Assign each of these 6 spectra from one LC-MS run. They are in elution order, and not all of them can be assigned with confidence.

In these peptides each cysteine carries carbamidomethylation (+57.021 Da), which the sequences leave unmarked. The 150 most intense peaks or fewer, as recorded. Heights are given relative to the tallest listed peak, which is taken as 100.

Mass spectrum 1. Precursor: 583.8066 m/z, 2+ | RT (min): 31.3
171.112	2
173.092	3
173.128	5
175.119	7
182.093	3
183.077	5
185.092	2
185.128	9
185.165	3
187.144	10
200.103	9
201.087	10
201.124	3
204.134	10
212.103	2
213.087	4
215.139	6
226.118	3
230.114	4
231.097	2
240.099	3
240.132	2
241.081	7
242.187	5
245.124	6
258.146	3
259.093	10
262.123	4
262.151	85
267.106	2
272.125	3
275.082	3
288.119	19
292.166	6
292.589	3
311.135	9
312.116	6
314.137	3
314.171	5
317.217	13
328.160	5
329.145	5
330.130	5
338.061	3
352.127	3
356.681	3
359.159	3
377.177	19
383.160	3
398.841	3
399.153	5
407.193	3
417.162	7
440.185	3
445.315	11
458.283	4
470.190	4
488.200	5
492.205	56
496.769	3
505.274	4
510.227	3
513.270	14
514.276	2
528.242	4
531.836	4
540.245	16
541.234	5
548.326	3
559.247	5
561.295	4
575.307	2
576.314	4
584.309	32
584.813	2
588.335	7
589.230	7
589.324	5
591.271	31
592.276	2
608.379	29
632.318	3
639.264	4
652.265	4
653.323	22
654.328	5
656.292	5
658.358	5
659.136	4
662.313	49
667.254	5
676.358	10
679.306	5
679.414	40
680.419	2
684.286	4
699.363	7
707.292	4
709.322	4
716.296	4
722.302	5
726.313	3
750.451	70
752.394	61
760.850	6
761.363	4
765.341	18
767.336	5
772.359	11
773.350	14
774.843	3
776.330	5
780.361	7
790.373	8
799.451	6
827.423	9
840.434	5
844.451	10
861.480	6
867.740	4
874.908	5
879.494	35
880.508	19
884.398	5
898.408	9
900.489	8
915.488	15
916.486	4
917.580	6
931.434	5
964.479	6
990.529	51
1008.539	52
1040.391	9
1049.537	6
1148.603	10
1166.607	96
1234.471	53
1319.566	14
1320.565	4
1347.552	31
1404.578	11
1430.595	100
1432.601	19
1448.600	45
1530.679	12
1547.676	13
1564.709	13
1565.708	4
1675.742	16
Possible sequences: unidentified

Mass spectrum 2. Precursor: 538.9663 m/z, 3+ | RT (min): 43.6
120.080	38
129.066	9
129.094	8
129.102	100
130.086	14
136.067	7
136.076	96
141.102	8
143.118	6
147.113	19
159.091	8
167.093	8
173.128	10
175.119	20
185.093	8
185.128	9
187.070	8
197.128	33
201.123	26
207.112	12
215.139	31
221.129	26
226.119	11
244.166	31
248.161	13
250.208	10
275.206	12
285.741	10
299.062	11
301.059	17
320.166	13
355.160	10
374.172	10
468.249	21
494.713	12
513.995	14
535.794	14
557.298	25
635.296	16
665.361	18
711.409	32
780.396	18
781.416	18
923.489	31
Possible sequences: unidentified

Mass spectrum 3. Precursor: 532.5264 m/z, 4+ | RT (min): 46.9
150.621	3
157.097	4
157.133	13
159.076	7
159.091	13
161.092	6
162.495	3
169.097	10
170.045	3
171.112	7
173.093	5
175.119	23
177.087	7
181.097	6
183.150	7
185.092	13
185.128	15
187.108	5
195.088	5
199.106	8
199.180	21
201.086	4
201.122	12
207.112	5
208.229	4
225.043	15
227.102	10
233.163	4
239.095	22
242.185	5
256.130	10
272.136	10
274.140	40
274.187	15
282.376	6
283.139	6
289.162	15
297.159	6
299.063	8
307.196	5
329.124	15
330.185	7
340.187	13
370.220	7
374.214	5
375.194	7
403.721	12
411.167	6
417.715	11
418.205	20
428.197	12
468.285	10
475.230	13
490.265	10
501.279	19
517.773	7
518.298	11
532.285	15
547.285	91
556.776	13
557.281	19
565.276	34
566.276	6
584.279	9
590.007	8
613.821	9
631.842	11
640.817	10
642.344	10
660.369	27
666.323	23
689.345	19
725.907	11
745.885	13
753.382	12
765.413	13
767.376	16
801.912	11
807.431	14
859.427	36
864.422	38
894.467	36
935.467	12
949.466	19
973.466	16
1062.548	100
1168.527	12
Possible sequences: no peptide assigned
A peptide near this m/z would explain some peaks: IAEGVKPEIKPASFLGSEVR (4+, m/z 532.55): 175.119 = y1 | 185.128 = b2 | 274.187 = y2 | 490.265 = y4 | 547.285 = y5 | 660.369 = y6 | 807.431 = y7 | 894.467 = y8

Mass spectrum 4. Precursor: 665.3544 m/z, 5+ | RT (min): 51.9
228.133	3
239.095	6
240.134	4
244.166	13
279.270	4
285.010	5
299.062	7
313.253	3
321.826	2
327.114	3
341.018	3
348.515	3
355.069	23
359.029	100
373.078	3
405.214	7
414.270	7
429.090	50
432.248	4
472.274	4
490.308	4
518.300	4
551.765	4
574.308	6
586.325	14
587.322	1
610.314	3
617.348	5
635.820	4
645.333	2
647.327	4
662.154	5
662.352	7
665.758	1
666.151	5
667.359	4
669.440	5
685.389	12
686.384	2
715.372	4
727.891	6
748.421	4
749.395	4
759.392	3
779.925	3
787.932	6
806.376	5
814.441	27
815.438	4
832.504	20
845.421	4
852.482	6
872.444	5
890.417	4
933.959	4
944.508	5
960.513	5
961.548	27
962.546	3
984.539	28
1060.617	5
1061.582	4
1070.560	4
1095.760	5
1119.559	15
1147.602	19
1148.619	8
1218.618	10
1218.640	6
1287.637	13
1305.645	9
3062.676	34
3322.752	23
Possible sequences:
* KATDGGPHGAINVSVSEKAIDQSVEYVRPLGK, probability 0.90
PTMs: none
Formula: C144H236N42O48
Calculated mass: 3321.7317 Da
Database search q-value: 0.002
Residues whose order the peaks leave open: K1-N12, V15-K18, A19-S23, V27-R28, P29-K32
Annotation: 414.270 = y4 | 669.440 = y6 | 832.504 = y7 | 961.548 = y8 | 1060.617 = y9 | 787.932 = y14^2+ | 1119.559 = b12 | 1218.618 = b13 | 1305.645 = b14 | 472.274 = y8-H2O^2+ | 551.765 = b12-NH3^2+ | 1287.637 = b14-H2O | 3322.752 = prec | 962.546 = y8 iso1

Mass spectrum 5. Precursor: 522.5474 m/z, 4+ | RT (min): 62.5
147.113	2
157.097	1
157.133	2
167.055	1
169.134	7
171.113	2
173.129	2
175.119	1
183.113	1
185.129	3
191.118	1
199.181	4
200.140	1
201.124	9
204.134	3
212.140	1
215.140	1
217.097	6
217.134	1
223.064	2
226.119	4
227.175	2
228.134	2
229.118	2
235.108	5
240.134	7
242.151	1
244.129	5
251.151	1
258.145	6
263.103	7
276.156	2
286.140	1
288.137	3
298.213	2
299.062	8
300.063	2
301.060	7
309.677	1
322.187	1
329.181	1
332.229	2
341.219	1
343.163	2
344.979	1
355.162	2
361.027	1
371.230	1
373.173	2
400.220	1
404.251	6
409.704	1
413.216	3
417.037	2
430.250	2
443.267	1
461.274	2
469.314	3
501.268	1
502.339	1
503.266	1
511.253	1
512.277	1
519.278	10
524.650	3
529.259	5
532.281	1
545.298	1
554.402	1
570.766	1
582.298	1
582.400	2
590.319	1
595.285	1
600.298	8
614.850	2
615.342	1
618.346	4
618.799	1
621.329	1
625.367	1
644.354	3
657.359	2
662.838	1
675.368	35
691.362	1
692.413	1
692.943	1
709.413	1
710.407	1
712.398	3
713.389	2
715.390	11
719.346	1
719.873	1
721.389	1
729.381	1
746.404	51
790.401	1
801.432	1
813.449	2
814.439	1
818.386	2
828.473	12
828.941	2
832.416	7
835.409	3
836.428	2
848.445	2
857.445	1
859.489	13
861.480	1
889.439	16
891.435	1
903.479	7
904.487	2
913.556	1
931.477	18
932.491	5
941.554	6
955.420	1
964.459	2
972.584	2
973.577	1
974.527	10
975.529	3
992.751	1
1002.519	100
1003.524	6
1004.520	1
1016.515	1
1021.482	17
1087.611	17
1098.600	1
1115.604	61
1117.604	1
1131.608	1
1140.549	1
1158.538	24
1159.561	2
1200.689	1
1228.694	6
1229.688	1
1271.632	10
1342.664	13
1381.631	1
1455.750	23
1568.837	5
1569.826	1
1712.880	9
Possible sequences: no peptide assigned
A peptide near this m/z would explain some peaks: FDLGSLLALHGEGSTEEKGK (4+, m/z 522.77): 147.113 = y1 | 204.134 = y2 | 263.103 = b2 | 332.229 = y3 | 461.274 = y4 | 590.319 = y5 | 691.362 = y6 | 746.404 = b7 | 964.459 = y9 | 1021.482 = y10 | 1158.538 = y11 | 1342.664 = y13 | 1455.750 = y14 | 1568.837 = y15 | 1712.880 = y17

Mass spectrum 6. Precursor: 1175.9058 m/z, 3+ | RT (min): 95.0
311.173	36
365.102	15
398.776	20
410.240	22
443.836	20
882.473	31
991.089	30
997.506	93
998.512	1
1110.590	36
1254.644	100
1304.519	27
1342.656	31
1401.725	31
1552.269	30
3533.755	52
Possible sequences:
* NLTVWTEVLQDSFLDFFESGSLDYATATSIR, probability 0.60
Annotation: 882.473 = y8 | 997.506 = y9 | 1110.590 = y10 | 1254.644 = y12 | 311.173 = b3-H2O | 410.240 = b4-H2O | 998.512 = y9 iso1

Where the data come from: Sample source (organism): Candida albicans. Recorded for this sample: strain: T0; genotype: wild type; material: cells; medium: YPD; time: exponential phase (OD 1.0-1.5). The proteins underwent trypsin digestion. Instrument: Q Exactive.